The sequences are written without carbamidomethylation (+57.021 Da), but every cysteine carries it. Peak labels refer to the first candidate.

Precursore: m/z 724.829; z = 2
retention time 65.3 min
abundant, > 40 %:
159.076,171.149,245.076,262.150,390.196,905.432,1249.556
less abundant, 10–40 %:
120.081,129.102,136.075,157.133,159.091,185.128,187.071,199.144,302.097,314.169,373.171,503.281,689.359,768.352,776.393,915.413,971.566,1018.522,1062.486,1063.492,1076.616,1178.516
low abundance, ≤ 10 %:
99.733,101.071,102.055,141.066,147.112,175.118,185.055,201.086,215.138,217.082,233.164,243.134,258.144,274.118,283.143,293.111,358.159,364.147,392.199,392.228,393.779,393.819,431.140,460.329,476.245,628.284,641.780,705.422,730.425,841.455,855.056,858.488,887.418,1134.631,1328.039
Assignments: 102.055 imm(E), 129.102 y1-H2O, 147.112 y1, 159.076 a2, 159.091 imm(W), 187.071 b2, 258.144 y2-H2O, 302.097 b3, 358.159 int DEL, 373.171 y3-NH3, 390.196 y3, 431.140 b4, 503.281 y4, 689.359 y5, 776.393 y6, 887.418 y7-H2O, 905.432 y7, 1018.522 y8
Call: DADELESWINEK
Confidence in the match: 99%
Modified residues: none
Molecular formula: C62H93N15O25
Share of listed intensity explained: 34%
Bond coverage: 9 of 11
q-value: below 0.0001
Protein: Spectrin alpha chain (A0A5K4F8H0)
Residues: 54-65
Order taken from the database: D1-A2, N10-E11
Looks chimeric with: VVADFFYEVDSR, 2+, precursor 723.85. Ions: 175.118 y1, 199.144 b2, 262.150 y2, 476.245 y4, 768.352 y6, 915.413 y7, 1062.486 y8

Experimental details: The sample comes from Schistosoma mansoni. Experimental condition: material: esophageal fragment of adult worm; time: adult, 45 days after mouse infection. The proteins had been digested by trypsin. Which instrument? Q Exactive HF.